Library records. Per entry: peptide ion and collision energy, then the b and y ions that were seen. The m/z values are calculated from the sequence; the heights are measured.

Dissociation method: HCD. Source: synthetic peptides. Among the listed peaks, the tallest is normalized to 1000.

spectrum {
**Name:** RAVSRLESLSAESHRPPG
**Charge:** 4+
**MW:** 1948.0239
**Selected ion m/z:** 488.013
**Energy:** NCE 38
* pic 173.09 / 780 "y(2)"
* pic 270.14 / 650 "y(3)"
* pic 282.16 / 510 "y(5)++"
* pic 285.68 / 90 "b(5)++"
* pic 300.51 / 20 "b(8)+++"
* pic 325.67 / 330 "y(6)++"
* pic 327.21 / 40 "b(3)"
* pic 342.22 / 40 "b(6)++"
* pic 367.21 / 40 "b(10)+++"
* pic 406.74 / 270 "b(7)++"
* pic 414.25 / 40 "b(4)"
* pic 425.71 / 20 "y(8)++"
* pic 426.25 / 580 "y(4)"
* pic 450.26 / 610 "b(8)++"
* pic 506.80 / 360 "b(9)++"
* pic 550.31 / 770 "b(10)++"
* pic 560.64 / 60 "b(15)+++"
* pic 563.30 / 510 "y(5)"
* pic 569.29 / 30 "y(11)++"
* pic 570.35 / 30 "b(5)"
* pic 585.83 / 510 "b(11)++"
* pic 592.99 / 30 "b(16)+++"
* pic 650.34 / 1000 "y(6)"
* pic 693.87 / 120 "b(13)++"
* pic 762.40 / 70 "b(14)++"
* pic 779.38 / 170 "y(7)"
* pic 850.42 / 70 "y(8)"
* pic 937.45 / 70 "y(9)"
}

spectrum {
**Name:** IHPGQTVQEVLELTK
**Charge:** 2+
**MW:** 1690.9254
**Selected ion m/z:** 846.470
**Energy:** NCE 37
* pic 147.11 / 120 "y(1)"
* pic 248.16 / 220 "y(2)"
* pic 251.15 / 1000 "b(2)"
* pic 361.24 / 150 "y(3)"
* pic 490.29 / 100 "y(4)"
* pic 495.75 / 40 "b(9)++"
* pic 545.29 / 20 "b(10)++"
* pic 603.37 / 120 "y(5)"
* pic 702.44 / 90 "y(6)"
* pic 721.40 / 70 "y(13)++"
* pic 733.40 / 20 "b(7)"
* pic 789.93 / 10 "y(14)++"
* pic 831.48 / 100 "y(7)"
* pic 861.46 / 30 "b(8)"
* pic 959.54 / 130 "y(8)"
* pic 990.50 / 100 "b(9)"
* pic 1058.61 / 100 "y(9)"
* pic 1089.57 / 80 "b(10)"
* pic 1159.66 / 90 "y(10)"
* pic 1287.72 / 20 "y(11)"
* pic 1331.70 / 40 "b(12)"
* pic 1344.74 / 80 "y(12)"
* pic 1441.79 / 240 "y(13)"
}

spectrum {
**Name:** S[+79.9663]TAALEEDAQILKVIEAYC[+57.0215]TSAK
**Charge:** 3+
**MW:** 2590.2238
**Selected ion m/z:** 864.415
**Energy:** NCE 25
* pic 147.11 / 40 "y(1)"
* pic 269.05 / 70 "b(2)"
* pic 340.09 / 280 "b(3)"
* pic 411.13 / 180 "b(4)"
* pic 465.21 / 40 "y(8)++"
* pic 524.21 / 50 "b(5)"
* pic 566.26 / 50 "y(5)"
* pic 635.33 / 90 "y(11)++"
* pic 729.32 / 90 "y(6)"
* pic 748.41 / 70 "y(13)++"
* pic 775.38 / 50 "b(14)++"
* pic 800.36 / 100 "y(7)"
* pic 847.96 / 100 "y(15)++"
* pic 905.47 / 120 "y(16)++"
* pic 929.40 / 340 "y(8)"
* pic 970.00 / 430 "y(17)++"
* pic 1034.52 / 1000 "y(18)++"
* pic 1042.49 / 100 "y(9)"
* pic 1091.06 / 920 "y(19)++"
* pic 1126.58 / 750 "y(20)++"
* pic 1162.10 / 150 "y(21)++"
}

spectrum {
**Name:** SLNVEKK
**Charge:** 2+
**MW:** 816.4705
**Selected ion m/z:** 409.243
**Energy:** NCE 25
* pic 147.11 / 70 "y(1)"
* pic 201.12 / 280 "b(2)"
* pic 275.21 / 190 "y(2)"
* pic 309.18 / 100 "y(5)++"
* pic 315.17 / 80 "b(3)"
* pic 365.73 / 130 "y(6)++"
* pic 404.25 / 90 "y(3)"
* pic 414.23 / 30 "b(4)"
* pic 503.32 / 130 "y(4)"
* pic 543.28 / 40 "b(5)"
* pic 617.36 / 1000 "y(5)"
* pic 730.45 / 30 "y(6)"
}

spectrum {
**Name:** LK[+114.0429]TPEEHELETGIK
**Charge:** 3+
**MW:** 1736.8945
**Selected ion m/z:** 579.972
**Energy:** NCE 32
* pic 147.11 / 270 "y(1)"
* pic 260.20 / 40 "y(2)"
* pic 317.22 / 70 "y(3)"
* pic 356.23 / 170 "b(2)"
* pic 418.27 / 170 "y(4)"
* pic 457.28 / 160 "b(3)"
* pic 463.75 / 150 "y(8)++"
* pic 475.24 / 70 "b(7)++"
* pic 528.27 / 80 "y(9)++"
* pic 539.76 / 70 "b(8)++"
* pic 547.31 / 60 "y(5)"
* pic 592.79 / 50 "y(10)++"
* pic 596.30 / 30 "b(9)++"
* pic 641.32 / 790 "y(11)++"
* pic 660.39 / 210 "y(6)"
* pic 660.83 / 40 "b(10)++"
* pic 691.84 / 1000 "y(12)++"
* pic 711.35 / 30 "b(11)++"
* pic 739.86 / 50 "b(12)++"
* pic 789.44 / 290 "y(7)"
* pic 812.41 / 80 "b(6)"
* pic 812.91 / 160 "y(13)++"
* pic 926.49 / 160 "y(8)"
* pic 1055.54 / 100 "y(9)"
* pic 1184.58 / 70 "y(10)"
* pic 1281.63 / 140 "y(11)"
* pic 1382.68 / 20 "y(12)"
* pic 1478.71 / 30 "b(12)"
}

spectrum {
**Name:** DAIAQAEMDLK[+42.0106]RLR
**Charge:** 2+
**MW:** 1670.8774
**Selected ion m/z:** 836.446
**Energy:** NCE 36
* pic 175.12 / 340 "y(1)"
* pic 187.07 / 260 "b(2)"
* pic 288.20 / 160 "y(2)"
* pic 300.16 / 640 "b(3)"
* pic 371.19 / 220 "b(4)"
* pic 487.28 / 260 "y(7)++"
* pic 499.25 / 30 "b(5)"
* pic 570.29 / 50 "b(6)"
* pic 587.32 / 110 "y(9)++"
* pic 651.35 / 110 "y(10)++"
* pic 686.87 / 280 "y(11)++"
* pic 727.49 / 410 "y(5)"
* pic 743.41 / 110 "y(12)++"
* pic 778.93 / 1000 "y(13)++"
* pic 973.56 / 50 "y(7)"
* pic 1102.60 / 90 "y(8)"
* pic 1173.64 / 140 "y(9)"
* pic 1301.70 / 30 "y(10)"
* pic 1372.74 / 90 "y(11)"
* pic 1384.69 / 40 "b(12)"
* pic 1497.77 / 30 "b(13)"
}

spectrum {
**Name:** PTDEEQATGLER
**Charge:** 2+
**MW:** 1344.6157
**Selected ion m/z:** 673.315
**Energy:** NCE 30
* pic 175.12 / 150 "y(1)"
* pic 199.11 / 550 "b(2)"
* pic 304.16 / 150 "y(2)"
* pic 314.13 / 500 "b(3)"
* pic 443.18 / 450 "b(4)"
* pic 474.27 / 250 "y(4)"
* pic 572.22 / 200 "b(5)"
* pic 575.31 / 350 "y(5)"
* pic 646.35 / 500 "y(6)"
* pic 700.28 / 100 "b(6)"
* pic 771.32 / 50 "b(7)"
* pic 774.41 / 500 "y(7)"
* pic 903.45 / 700 "y(8)"
* pic 1032.50 / 450 "y(9)"
* pic 1042.47 / 100 "b(10)"
* pic 1147.52 / 1000 "y(10)"
* pic 1248.57 / 750 "y(11)"
}

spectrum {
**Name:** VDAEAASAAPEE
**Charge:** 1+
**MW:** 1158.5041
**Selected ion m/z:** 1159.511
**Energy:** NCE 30
* pic 215.10 / 40 "b(2)"
* pic 277.10 / 40 "y(2)"
* pic 286.14 / 130 "b(3)"
* pic 374.16 / 1000 "y(3)"
* pic 415.18 / 110 "b(4)"
* pic 445.19 / 380 "y(4)"
* pic 486.22 / 200 "b(5)"
* pic 557.26 / 230 "b(6)"
* pic 603.26 / 20 "y(6)"
* pic 644.29 / 170 "b(7)"
* pic 674.30 / 10 "y(7)"
* pic 715.33 / 300 "b(8)"
* pic 786.36 / 160 "b(9)"
}

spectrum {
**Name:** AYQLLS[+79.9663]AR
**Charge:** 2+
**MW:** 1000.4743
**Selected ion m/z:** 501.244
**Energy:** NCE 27
* pic 175.12 / 220 "y(1)"
* pic 235.11 / 830 "b(2)"
* pic 246.16 / 270 "y(2)"
* pic 263.62 / 90 "y(4)++"
* pic 363.17 / 790 "b(3)"
* pic 384.19 / 210 "y(6)++"
* pic 413.15 / 590 "y(3)"
* pic 465.73 / 140 "y(7)++"
* pic 476.25 / 220 "b(4)"
* pic 526.24 / 290 "y(4)"
* pic 639.32 / 1000 "y(5)"
* pic 767.38 / 160 "y(6)"
}

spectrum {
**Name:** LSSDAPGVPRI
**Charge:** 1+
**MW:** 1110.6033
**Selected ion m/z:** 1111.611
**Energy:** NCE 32
* pic 385.26 / 70 "y(3)"
* pic 474.22 / 20 "b(5)"
* pic 638.40 / 100 "y(6)"
* pic 709.44 / 1000 "y(7)"
* pic 727.36 / 50 "b(8)"
* pic 824.46 / 10 "y(8)"
* pic 911.49 / 10 "y(9)"
* pic 980.52 / 40 "b(10)"
* pic 998.53 / 460 "y(10)"
}

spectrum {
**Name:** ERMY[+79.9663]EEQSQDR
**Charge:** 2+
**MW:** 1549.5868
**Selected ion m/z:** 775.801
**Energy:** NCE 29
* pic 175.12 / 1000 "y(1)"
* pic 286.15 / 190 "b(2)"
* pic 290.15 / 150 "y(2)"
* pic 418.20 / 100 "y(3)"
* pic 505.24 / 310 "y(4)"
* pic 633.30 / 300 "y(5)"
* pic 711.28 / 690 "y(10)++"
* pic 762.34 / 300 "y(6)"
* pic 789.26 / 150 "b(5)"
* pic 891.38 / 200 "y(7)"
* pic 918.31 / 140 "b(6)"
* pic 1046.36 / 210 "b(7)"
* pic 1134.41 / 150 "y(8)"
* pic 1265.45 / 280 "y(9)"
* pic 1376.48 / 230 "b(10)"
}

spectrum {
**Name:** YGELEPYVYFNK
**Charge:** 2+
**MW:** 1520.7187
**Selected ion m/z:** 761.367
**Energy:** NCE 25
* pic 147.11 / 20 "y(1)"
* pic 221.09 / 140 "b(2)"
* pic 261.16 / 50 "y(2)"
* pic 350.13 / 380 "b(3)"
* pic 408.22 / 80 "y(3)"
* pic 417.21 / 20 "y(6)++"
* pic 463.22 / 150 "b(4)"
* pic 465.74 / 60 "y(7)++"
* pic 571.29 / 180 "y(4)"
* pic 592.26 / 200 "b(5)"
* pic 670.36 / 40 "y(5)"
* pic 833.42 / 30 "y(6)"
* pic 852.38 / 10 "b(7)"
* pic 930.47 / 1000 "y(7)"
* pic 951.45 / 40 "b(8)"
* pic 1059.51 / 270 "y(8)"
* pic 1114.51 / 20 "b(9)"
* pic 1172.60 / 150 "y(9)"
* pic 1301.64 / 30 "y(10)"
* pic 1358.66 / 60 "y(11)"
}

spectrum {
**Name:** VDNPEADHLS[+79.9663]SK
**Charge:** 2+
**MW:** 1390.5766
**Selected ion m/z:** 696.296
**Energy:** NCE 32
* pic 147.11 / 290 "y(1)"
* pic 215.10 / 1000 "b(2)"
* pic 234.14 / 210 "y(2)"
* pic 329.15 / 660 "b(3)"
* pic 401.14 / 90 "y(3)"
* pic 514.23 / 120 "y(4)"
* pic 532.23 / 370 "y(9)++"
* pic 589.25 / 360 "y(10)++"
* pic 651.29 / 230 "y(5)"
* pic 766.31 / 100 "y(6)"
* pic 837.35 / 390 "y(7)"
* pic 878.36 / 170 "b(8)"
* pic 991.45 / 70 "b(9)"
* pic 1063.45 / 450 "y(9)"
}